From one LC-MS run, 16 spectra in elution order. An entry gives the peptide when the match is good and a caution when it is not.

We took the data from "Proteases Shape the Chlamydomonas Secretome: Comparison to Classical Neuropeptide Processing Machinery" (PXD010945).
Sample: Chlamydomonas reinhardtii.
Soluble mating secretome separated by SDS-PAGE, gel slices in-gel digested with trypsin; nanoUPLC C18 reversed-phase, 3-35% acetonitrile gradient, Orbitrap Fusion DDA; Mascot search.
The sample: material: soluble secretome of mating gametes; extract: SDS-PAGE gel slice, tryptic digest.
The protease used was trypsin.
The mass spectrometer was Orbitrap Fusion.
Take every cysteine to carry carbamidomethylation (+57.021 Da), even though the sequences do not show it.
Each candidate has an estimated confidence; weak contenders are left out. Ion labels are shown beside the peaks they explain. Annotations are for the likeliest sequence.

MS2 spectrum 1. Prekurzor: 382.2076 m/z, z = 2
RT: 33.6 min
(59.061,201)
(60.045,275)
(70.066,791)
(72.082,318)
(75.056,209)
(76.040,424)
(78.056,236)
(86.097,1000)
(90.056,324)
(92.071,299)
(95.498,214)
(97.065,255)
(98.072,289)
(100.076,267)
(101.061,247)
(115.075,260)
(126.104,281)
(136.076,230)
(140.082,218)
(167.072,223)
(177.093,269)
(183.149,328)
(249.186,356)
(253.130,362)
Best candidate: no reliable match

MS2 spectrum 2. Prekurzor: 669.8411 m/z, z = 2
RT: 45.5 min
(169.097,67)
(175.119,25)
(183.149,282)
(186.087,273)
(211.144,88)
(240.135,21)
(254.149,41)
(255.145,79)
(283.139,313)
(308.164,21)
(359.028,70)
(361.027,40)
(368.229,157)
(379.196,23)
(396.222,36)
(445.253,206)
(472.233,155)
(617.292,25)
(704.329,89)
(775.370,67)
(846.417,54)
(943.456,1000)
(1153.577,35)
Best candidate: not identified

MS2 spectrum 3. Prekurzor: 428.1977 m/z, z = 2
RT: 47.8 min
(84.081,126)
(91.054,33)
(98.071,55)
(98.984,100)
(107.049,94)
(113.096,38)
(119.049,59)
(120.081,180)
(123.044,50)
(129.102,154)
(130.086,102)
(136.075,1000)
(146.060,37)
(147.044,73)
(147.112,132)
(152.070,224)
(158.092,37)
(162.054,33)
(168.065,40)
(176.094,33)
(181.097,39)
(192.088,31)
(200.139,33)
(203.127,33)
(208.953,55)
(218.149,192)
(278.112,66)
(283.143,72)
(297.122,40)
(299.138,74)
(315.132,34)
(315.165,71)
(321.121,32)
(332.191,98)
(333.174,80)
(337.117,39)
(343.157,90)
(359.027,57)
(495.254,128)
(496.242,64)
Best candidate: unknown

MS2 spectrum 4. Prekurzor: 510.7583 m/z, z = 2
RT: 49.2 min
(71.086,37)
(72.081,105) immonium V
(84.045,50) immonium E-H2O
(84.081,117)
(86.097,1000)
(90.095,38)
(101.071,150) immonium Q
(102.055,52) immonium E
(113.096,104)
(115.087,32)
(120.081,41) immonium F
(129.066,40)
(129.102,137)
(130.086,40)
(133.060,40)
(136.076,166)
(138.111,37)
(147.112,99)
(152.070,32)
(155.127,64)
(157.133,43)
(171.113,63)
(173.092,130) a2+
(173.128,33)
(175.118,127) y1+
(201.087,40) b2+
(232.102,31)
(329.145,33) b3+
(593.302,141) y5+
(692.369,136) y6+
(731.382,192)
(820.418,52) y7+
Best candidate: AEQVAAFER
ID confidence: 80%

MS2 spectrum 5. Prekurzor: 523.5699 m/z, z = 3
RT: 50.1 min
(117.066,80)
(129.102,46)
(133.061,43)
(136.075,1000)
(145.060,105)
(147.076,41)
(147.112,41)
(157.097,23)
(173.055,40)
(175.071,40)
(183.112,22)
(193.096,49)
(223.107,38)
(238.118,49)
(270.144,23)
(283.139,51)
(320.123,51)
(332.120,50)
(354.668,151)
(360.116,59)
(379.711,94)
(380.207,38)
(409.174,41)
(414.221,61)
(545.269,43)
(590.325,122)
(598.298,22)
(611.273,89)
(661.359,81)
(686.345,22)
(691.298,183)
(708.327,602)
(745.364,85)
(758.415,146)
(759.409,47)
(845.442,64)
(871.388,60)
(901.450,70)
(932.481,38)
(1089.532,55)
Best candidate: unassigned

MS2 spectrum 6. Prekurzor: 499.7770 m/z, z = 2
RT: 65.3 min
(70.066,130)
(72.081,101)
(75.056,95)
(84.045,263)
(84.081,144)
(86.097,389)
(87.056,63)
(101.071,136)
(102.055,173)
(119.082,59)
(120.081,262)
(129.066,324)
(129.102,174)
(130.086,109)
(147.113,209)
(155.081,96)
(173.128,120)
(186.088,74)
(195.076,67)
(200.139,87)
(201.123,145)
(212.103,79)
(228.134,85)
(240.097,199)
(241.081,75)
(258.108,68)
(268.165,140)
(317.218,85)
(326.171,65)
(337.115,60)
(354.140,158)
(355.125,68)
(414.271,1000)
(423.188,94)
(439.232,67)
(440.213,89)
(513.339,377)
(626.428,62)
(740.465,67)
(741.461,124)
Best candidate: unidentified

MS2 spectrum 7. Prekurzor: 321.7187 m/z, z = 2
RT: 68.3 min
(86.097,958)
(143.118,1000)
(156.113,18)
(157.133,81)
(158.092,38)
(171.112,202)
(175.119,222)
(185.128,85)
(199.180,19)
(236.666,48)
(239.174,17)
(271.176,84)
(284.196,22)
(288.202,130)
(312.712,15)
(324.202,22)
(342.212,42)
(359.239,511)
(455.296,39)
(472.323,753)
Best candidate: no reliable match

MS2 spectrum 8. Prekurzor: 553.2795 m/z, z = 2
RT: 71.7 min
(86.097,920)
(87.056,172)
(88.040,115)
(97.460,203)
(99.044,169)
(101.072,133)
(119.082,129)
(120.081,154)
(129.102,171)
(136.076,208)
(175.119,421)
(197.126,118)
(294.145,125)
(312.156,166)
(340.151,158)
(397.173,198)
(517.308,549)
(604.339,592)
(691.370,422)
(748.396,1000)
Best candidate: unidentified

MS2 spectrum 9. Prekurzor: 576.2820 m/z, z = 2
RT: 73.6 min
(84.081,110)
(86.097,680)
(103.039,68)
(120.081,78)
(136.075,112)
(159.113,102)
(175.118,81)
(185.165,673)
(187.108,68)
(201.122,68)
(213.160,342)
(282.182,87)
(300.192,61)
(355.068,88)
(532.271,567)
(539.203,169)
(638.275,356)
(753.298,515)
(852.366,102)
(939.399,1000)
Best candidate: unknown

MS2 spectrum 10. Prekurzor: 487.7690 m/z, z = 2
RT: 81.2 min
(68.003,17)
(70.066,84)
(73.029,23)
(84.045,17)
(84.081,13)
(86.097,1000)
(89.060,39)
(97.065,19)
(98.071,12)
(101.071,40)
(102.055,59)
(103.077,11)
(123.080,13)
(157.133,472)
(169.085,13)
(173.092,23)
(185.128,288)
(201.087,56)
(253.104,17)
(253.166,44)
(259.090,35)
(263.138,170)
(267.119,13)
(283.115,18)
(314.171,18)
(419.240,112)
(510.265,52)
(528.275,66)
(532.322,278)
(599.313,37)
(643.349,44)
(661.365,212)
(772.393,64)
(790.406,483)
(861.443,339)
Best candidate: none found

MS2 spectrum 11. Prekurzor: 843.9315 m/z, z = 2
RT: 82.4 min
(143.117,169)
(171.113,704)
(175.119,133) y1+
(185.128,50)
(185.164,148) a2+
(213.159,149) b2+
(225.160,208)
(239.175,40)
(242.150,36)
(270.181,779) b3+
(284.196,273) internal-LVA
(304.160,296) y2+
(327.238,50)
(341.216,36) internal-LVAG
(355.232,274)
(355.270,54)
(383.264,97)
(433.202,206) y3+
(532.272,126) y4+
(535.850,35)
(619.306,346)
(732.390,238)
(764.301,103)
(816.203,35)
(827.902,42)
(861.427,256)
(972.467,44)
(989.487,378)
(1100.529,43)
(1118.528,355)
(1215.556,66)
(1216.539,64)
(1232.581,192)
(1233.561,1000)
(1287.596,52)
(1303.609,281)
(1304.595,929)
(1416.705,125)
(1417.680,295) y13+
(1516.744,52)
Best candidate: LVGDEVSLVAGDVEER
ID confidence: 40%

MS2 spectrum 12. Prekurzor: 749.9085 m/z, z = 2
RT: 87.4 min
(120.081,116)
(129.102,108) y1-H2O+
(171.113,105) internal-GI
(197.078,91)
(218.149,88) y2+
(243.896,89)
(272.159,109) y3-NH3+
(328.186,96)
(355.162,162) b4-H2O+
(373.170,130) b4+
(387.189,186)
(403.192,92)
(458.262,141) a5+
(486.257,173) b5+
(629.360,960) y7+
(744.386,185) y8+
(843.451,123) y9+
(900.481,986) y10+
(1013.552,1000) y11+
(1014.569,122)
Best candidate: VDTGILGVDPATAAAK
ID confidence: 90%
Molecular formula: C65H111N17O23; Precursor mass error: -1.0 ppm

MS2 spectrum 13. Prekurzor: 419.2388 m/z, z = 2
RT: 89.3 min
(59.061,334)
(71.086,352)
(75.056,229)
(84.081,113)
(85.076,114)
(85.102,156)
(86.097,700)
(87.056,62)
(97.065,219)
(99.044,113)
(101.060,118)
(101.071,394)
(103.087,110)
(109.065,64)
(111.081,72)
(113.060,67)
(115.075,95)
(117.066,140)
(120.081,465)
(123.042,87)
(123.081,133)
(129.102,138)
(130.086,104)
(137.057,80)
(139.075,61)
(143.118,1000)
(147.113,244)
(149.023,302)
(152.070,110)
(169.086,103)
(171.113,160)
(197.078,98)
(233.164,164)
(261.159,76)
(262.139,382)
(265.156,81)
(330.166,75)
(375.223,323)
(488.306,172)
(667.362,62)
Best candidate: unknown

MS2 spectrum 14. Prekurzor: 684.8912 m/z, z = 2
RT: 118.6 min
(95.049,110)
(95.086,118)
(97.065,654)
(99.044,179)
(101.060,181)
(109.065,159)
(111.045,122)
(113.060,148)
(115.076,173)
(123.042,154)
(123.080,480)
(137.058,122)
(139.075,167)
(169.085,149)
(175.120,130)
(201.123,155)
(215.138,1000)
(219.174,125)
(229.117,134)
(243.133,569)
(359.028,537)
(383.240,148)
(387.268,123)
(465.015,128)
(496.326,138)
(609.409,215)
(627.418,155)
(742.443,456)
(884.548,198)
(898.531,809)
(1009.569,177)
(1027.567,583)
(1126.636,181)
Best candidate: no reliable match

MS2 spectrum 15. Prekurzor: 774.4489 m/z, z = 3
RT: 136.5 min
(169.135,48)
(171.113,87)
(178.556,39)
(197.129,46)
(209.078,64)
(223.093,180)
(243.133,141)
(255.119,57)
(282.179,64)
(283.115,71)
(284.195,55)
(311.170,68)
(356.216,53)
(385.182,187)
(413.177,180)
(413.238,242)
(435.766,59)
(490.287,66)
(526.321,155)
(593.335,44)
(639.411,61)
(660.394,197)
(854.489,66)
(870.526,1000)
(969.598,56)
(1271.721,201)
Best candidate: no peptide assigned

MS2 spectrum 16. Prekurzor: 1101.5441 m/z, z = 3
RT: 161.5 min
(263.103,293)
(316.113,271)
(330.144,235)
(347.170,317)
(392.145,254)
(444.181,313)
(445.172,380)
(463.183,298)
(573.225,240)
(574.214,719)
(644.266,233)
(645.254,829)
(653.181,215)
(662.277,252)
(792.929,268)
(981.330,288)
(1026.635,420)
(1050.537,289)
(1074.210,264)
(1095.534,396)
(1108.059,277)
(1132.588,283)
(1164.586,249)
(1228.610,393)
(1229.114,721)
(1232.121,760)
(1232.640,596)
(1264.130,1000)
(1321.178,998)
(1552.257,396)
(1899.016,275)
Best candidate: unassigned